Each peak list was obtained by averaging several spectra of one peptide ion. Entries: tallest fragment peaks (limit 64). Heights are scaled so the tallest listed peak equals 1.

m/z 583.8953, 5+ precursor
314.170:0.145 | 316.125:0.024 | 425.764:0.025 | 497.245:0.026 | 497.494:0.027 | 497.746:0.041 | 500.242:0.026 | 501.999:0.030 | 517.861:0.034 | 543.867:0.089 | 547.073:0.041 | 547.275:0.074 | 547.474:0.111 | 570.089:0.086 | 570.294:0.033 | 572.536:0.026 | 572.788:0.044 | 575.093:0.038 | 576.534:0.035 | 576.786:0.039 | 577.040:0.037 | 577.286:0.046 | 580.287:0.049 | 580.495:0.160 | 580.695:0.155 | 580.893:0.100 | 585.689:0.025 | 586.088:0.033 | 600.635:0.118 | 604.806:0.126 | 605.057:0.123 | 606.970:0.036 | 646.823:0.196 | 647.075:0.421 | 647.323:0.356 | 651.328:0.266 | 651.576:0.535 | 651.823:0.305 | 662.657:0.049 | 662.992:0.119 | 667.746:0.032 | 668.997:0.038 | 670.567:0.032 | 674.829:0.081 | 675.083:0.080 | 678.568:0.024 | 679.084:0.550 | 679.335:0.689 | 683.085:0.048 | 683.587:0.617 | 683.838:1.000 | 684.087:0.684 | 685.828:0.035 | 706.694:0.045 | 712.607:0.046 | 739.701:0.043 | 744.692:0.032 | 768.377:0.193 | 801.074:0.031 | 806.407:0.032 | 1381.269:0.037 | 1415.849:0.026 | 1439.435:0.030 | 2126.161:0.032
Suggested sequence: ALEWLADIWWDDKKHYNPSLK[Oxidation]DR (60%) / none of these (40%)
Peaks accounted for: 744.692 (y17³⁺), 768.377 (y18³⁺), 547.073 (y21⁵⁺), 314.170 (b3), 500.242 (b4), 580.287 (p-H2O⁵⁺), 580.495 (p-NH3⁵⁺), 547.275 (y21⁵⁺ iso1), 547.474 (y21⁵⁺ iso2), 580.695 (p-NH3⁵⁺ iso1), 580.893 (p-NH3⁵⁺ iso2)

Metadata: The fragments were produced by HCD.